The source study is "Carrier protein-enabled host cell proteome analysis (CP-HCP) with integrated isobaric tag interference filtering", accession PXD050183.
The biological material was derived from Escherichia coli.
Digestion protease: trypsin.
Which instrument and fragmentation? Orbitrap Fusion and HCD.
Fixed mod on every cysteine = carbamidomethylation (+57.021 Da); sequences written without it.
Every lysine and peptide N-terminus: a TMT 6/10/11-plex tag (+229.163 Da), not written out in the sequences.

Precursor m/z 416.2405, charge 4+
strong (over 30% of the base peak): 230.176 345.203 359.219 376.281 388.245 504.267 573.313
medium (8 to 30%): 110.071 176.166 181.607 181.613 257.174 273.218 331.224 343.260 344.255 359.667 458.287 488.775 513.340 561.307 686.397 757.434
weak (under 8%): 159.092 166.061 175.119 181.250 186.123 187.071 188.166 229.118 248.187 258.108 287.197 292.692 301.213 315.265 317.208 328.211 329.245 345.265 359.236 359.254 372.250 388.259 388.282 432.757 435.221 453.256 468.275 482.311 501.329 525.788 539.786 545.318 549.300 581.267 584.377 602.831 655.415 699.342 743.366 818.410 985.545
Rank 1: DIDLALDAAHK and a sodium ion in place of a proton (+21.982 Da), position not fixed by the fragments - highly likely, 90%
Protein match: Aldehyde dehydrogenase B (aldB, P37685)
Position in protein: 63-73
Observed mass: 1660.933 Da
What each peak is: 376.281 is y1, 513.340 is y2, 257.174 is y2^2, 584.377 is y3, 292.692 is y3^2, 655.415 is y4, 328.211 is y4^2, 453.256 is y6^2, 488.775 is y7^2, 545.318 is y8^2, 602.831 is y9^2, 345.203 is b1, 458.287 is b2, 573.313 is b3, 686.397 is b4, 757.434 is b5, 359.254 is y1-NH3, 317.208 is a1, 110.071 is imm(H)